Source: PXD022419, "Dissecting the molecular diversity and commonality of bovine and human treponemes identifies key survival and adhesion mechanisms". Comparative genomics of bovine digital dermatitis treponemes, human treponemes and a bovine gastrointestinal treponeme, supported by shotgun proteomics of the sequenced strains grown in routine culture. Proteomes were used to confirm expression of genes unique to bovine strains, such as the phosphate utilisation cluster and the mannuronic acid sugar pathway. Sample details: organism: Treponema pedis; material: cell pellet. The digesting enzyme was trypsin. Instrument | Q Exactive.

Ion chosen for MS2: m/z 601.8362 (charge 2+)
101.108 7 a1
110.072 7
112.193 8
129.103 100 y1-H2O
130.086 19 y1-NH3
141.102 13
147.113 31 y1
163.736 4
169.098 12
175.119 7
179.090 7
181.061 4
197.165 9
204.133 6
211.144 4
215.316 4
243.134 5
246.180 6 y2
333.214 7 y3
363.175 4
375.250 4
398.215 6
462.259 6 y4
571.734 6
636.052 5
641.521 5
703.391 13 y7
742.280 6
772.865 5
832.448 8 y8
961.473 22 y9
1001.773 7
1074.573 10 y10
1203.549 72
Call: KIEEAGIESVK, 99%
Modified residues: none; Monoisotopic mass: 1201.6554 Da; Explained intensity: 52%; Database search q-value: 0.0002; From protein: DNA-directed RNA polymerase subunit beta' (rpoC, S5ZS96); Residues: 840-850; Measured neutral mass: 1201.658 Da